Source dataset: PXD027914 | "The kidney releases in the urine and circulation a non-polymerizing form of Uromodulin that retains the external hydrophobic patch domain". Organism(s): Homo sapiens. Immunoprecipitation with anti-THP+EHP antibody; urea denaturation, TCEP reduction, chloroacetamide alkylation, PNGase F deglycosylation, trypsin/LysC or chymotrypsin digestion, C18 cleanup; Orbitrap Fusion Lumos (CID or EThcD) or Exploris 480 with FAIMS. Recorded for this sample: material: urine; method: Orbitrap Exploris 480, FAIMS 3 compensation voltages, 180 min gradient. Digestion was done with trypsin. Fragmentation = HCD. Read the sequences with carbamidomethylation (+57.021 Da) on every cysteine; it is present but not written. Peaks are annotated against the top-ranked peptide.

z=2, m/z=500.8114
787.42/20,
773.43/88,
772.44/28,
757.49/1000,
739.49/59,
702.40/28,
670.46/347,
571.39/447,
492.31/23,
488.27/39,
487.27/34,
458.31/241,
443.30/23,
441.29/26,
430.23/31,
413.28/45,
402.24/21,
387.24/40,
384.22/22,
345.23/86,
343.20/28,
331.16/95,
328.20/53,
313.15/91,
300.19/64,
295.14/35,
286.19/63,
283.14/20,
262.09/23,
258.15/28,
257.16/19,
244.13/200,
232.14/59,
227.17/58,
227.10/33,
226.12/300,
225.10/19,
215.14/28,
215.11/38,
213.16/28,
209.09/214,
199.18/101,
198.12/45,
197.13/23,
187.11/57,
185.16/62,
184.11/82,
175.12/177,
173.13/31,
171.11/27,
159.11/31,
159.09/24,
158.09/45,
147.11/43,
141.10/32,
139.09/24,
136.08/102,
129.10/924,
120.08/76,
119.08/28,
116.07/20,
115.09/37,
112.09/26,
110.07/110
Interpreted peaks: 175.12 -> y1; 232.14 -> y2; 345.23 -> y3; 458.31 -> y4; 670.46 -> y6; 757.49 -> y7; 244.13 -> b2; 331.16 -> b3; 158.09 -> y1-NH3; 215.11 -> y2-NH3; 328.20 -> y3-NH3; 441.29 -> y4-NH3; 739.49 -> y7-H2O; 226.12 -> b2-H2O; 227.10 -> b2-NH3; 313.15 -> b3-H2O; 171.11 -> internal LG; 185.16 -> internal LV-CO; 199.18 -> internal LL-CO; 213.16 -> internal LV; 227.17 -> internal LL; 300.19 -> internal SLV; 413.28 -> internal SLVL; 112.09 -> imm R-NH3
Rank 1: KDSLVLLGR
Probability: 0.90
Competing matches: KDSVLLLGR, probability 0.05
The order of two neighbouring residues is in doubt.
Molecular formula: C44H81N13O13 | Explained intensity: 52% | Backbone bonds with an ion: 6 of 8 | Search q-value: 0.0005 | Protein match: Probable cytosolic iron-sulfur protein assembly protein CIAO1 (CIAO1, O76071) | Position in protein: 2-10 | Taxon: Homo sapiens